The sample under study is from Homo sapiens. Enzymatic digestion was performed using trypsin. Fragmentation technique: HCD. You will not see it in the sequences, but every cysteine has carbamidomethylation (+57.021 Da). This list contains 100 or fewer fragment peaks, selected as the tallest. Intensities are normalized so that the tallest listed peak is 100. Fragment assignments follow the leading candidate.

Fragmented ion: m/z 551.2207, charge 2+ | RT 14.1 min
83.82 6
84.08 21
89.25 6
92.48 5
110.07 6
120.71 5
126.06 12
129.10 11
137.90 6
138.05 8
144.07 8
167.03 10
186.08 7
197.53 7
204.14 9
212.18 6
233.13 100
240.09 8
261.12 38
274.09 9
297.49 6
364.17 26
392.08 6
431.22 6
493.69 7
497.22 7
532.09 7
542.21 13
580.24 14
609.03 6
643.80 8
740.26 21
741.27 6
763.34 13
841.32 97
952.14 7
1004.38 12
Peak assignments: y2 204.14 | y3 364.17 | y5 580.24 | y7 841.32 | y8 1004.38 | b2 261.12 | y1-H2O 129.10 | y8-H2O++ 493.69 | a2 233.13 | prec-H2O++ 542.21 | imm K-NH3 84.08
Candidates: {"PYTCSECGK": 0.90}
Modified residues: only the fixed ones | Formula: C44H68N12O17S2 | Mass error: +0.2 ppm | Backbone bonds with an ion: 5 of 8 | Neutral mass: 1100.427 Da | Residues whose order the peaks leave open: T3-C4, S5-E6, G8-K9